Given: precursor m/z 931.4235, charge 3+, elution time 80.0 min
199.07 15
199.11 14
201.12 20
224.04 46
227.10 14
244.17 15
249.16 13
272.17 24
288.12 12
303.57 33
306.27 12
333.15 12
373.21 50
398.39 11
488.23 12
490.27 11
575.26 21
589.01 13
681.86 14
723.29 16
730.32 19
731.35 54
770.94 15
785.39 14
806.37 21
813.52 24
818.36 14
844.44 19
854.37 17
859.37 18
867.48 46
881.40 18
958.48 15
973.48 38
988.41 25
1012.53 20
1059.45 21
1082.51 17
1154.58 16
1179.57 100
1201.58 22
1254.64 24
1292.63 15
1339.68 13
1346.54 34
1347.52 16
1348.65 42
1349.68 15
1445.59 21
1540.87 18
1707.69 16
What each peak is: y3+ = 373.21, y4+ = 488.23, y5+ = 575.26, b6+ = 730.32, y7+ = 731.35, y8+ = 844.44, b7+ = 859.37, y9+ = 973.48, b8+ = 988.41, b9+ = 1059.45, y11+ = 1201.58, y12+ = 1348.65
Call: SRDEIEEEANGDVFDIEIGVSDPEK - fairly high
PTMs: none; Monoisotopic mass: 2791.2672 Da; Explained intensity: 30%; Bond coverage: 12 of 24; Organism: Bos taurus; Residues the ladder does not order: S1-E6, N10-V13, D15-I16, G19-V20, P23-K25

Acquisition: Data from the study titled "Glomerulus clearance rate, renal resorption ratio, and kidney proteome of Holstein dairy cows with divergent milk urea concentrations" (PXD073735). Species: Bos taurus. Recorded for this sample: strain: German Holstein; material: kidney cortex and medulla; medium: total mixed ration, 15% crude protein. The protein sample was treated with trypsin for digestion. Mass spectrometer used: Q Exactive HF.